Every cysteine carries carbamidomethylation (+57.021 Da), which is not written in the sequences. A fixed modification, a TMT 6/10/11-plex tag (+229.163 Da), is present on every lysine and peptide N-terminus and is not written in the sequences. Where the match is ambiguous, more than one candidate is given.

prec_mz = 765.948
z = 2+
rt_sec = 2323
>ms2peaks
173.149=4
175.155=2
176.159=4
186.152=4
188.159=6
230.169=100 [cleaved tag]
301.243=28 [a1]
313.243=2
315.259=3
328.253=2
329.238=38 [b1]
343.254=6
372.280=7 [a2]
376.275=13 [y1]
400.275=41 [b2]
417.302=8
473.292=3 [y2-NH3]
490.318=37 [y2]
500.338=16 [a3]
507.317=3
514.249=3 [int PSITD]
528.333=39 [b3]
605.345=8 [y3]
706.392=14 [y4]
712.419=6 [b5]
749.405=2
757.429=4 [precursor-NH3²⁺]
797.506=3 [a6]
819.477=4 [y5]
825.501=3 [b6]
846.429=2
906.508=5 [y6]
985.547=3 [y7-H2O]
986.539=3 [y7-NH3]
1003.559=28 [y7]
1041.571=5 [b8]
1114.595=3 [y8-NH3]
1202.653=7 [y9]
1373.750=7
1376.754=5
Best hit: VAQPSITDNK [0.99]
Modifications: only the fixed ones | Bonds covered: 9 of 9 | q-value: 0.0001 | Protein: Filamin-A (Flna, Q8BTM8)

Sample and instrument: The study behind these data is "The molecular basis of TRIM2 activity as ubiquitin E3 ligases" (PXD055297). The study covers Homo sapiens and Mus musculus. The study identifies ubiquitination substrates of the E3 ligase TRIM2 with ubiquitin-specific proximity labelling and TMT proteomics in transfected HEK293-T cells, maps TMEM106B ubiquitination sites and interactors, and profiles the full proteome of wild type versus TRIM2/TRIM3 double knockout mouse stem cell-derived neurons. Experimental condition: method: TMT isobaric labelling, high pH reversed-phase fractionation, nanoLC-MS/MS DDA; fraction: fraction 11. The proteins had been digested by trypsin. For these spectra the fragmentation method was HCD.